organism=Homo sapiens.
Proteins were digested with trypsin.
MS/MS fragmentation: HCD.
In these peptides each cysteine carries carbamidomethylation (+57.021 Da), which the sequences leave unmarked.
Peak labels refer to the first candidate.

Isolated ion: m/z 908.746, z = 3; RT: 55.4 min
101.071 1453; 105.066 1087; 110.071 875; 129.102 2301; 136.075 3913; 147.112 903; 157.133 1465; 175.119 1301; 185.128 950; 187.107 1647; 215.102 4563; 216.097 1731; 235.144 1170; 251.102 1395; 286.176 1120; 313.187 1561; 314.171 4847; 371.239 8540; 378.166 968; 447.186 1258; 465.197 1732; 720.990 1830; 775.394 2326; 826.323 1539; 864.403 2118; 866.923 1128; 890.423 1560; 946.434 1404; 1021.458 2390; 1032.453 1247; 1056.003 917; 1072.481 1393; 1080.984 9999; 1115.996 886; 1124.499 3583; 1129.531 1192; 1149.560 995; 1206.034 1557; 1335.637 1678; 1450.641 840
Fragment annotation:
y19^2 1080.984
y3 371.239
b3 314.171
b2 215.102
imm Y 136.075
y20^2 1124.499
y9 1021.458
y7 775.394
int. DVYS 465.197
y11 1335.637
a2 187.107
y8 890.423
y21^2 1206.034
imm Q 101.071
y16^2 946.434
int. YS 251.102
y1 175.119
y18^2 1032.453
a3 286.176
y10 1149.560
int. DVY 378.166
y20-NH3^2 1115.996
Plausible peptides:
#1 VDVYSPGDNQAQDWKMDTSTDPVR	secure
Calculated mass: 2723.2133 Da
Matched intensity: 71%
From protein: A-kinase anchor protein 3 (AKAP3, O75969)
Residues: 17-40
Organism: Homo sapiens
Precursor neutral mass: 2723.216 Da
Stretches of unproven order: V1-D2, G7-D8, N9-D13, T18-D21, P22-V23